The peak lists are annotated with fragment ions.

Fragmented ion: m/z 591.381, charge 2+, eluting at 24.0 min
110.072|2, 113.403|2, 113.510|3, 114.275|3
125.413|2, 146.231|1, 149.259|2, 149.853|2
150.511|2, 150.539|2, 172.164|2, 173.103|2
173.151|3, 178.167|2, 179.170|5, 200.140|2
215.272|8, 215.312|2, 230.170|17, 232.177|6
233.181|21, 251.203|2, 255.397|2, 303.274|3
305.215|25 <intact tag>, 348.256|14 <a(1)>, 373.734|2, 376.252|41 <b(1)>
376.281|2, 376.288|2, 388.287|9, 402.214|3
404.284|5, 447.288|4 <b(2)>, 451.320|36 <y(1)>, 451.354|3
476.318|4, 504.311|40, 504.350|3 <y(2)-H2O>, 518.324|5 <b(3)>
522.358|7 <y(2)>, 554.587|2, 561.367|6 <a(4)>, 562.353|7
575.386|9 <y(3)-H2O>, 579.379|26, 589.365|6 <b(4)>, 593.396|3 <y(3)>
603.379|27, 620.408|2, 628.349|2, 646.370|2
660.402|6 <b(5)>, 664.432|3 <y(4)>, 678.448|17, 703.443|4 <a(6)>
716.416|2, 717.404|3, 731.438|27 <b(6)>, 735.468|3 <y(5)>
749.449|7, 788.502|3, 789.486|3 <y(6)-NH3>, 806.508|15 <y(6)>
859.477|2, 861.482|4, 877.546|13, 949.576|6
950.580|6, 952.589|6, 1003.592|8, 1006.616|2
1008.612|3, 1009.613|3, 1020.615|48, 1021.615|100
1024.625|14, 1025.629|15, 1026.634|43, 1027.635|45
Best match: [+304.2071]-AAAAAAK[+304.2071], 99%
Mods: a TMTpro tag on the N-terminus and a TMTpro tag on K7
Molecular formula: C40[13C]14H94N10[15N]4O14
Matched intensity: 27%
Bond coverage: 6 of 6
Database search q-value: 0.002
Observed mass: 1180.747 Da
Peptide ends: one end was not made by the enzyme
Order not shown by the fragments: none

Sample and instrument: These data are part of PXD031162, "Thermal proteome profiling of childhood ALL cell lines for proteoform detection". The sample under study is from Homo sapiens. Sample details: material: cells; health: childhood B cell precursor acute lymphoblastic leukemia; extract: soluble protein after heat treatment; fraction: 56. Cleaved with trypsin. MS/MS on Q Exactive HF, fragmentation by HCD.